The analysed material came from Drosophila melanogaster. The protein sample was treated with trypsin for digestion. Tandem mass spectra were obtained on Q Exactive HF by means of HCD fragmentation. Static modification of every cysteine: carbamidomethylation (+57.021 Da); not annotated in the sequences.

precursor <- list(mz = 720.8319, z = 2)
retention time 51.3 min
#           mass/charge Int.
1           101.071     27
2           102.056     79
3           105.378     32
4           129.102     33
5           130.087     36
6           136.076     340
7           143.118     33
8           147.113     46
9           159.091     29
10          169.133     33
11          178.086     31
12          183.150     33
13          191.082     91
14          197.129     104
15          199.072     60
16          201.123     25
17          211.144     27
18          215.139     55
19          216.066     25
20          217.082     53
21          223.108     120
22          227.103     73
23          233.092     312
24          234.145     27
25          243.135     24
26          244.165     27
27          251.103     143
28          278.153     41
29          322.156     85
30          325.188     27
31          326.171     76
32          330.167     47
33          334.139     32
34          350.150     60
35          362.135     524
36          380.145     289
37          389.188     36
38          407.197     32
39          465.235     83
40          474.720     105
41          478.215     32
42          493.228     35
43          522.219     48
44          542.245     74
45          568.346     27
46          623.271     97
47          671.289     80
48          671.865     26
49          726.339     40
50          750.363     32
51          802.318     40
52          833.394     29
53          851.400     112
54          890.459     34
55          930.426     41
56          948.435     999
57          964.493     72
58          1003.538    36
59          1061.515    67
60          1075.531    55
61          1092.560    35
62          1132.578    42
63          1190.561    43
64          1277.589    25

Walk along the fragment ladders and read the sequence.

Given a precursor m/z of 720.8319 and a charge of 2+, the neutral mass equals 1439.649 Da.

For the y series, read from the C-terminus and start from water plus a proton (19.018):
y1 147.113: +128.095 = K
y2 278.153: +131.040 = M
y3 407.197: +129.044 = E
y4 522.219: +115.022 = D
y5 623.271: +101.052 = T
y? 948.435: +325.164 = a gap that this step does not resolve
y? 1061.515: +113.080 = L/I
y? 1190.561: +129.046 = E
y? 1277.589: +87.028 = S
What is left from the last y ion to MH+: 163.07 = Y

b series, N-terminal residue first, counted from a proton (1.007):
b2 251.103: +250.096 = perhaps S + Y (order unknown)
b3 380.145: +129.042 = E
b4 493.228: +113.083 = L/I

These singly charged ions give only part of the sequence: YSEL<gap 325.164>TDEMK. Leu and Ile weigh the same, so both are written L.

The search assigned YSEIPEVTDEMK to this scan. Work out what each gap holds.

- PEV: calculated 325.164, observed 325.164
The peptide's calculated mass is 1439.649 Da.

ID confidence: 0.99
Matched peaks:
y8: 948.435
b3-18: 362.135
Y immonium: 136.076
b2-18: 233.092
b3: 380.145
b2: 251.103
a2: 223.108
y8^2+: 474.720
y5: 623.271
a4: 465.235
int(PEVTDE): 671.289
E immonium: 102.056
int(PEV): 326.171
int(PEVTD): 542.245
int(PE): 227.103
y9: 1061.515
int(SE-18): 199.072
int(EI-28): 215.139
int(SE): 217.082
y4: 522.219
int(SEI): 330.167
y1: 147.113
y10: 1190.561
y8-18: 930.426
y2: 278.153
y1-17: 130.087
y3-18: 389.188
b4: 493.228
int(IP-28): 183.150
y1-18: 129.102
y3: 407.197
int(IP): 211.144
y11: 1277.589
int(VT): 201.123
int(EI): 243.135